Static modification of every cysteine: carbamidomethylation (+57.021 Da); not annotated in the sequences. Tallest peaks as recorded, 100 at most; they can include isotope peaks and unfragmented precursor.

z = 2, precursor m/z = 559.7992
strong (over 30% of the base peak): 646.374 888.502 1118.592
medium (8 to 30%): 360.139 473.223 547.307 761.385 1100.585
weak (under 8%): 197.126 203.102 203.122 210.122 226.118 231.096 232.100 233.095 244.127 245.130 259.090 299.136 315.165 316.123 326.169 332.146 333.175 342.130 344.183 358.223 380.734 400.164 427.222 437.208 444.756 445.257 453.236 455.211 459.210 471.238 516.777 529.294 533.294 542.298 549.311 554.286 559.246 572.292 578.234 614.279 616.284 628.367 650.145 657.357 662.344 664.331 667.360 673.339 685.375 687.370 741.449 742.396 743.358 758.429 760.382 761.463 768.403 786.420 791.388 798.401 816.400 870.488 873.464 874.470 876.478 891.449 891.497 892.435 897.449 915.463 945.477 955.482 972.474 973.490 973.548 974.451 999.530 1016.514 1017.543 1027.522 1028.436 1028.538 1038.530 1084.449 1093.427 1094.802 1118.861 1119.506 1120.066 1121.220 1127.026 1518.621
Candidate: TEEIVK[+86.0368]EGK (90%)
PTMs: hydroxyisobutyrylation on K6 | Chemical formula: C48H83N11O19 | Calculated monoisotopic mass: 1117.5867 Da | Matched intensity: 78% | Backbone bonds with an ion: 7 of 8 | Species: Mus musculus | Precursor neutral mass: 1117.584 Da | Order taken from the database: G8-K9
Identified fragments: {"203.10": "a2", "231.10": "b2", "232.10": "b2 M+1", "259.09": "internal EE", "315.17": "y3-H2O", "326.17": "internal K[+86.0368]E-H2O", "332.15": "a3", "333.18": "y3", "342.13": "b3-H2O", "344.18": "internal K[+86.0368]E", "360.14": "b3", "444.76": "y7^2", "455.21": "b4-H2O", "473.22": "b4", "529.29": "y4-H2O", "547.31": "y4", "572.29": "b5", "628.37": "y5-H2O", "646.37": "y5", "741.45": "y6-H2O", "758.43": "a6", "786.42": "b6", "870.49": "y7-H2O", "888.50": "y7", "897.45": "b7-H2O", "915.46": "b7", "999.53": "y8-H2O", "1017.54": "y8", "1118.59": "parent"}

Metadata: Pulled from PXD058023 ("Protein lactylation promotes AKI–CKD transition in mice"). The sample was obtained from Mus musculus. Sample conditions: material: kidney. Proteolysis: trypsin. The data come from timsTOF Pro. Peaks come from MaxQuant's processed lists, in which most multiply charged fragments are given as 1+.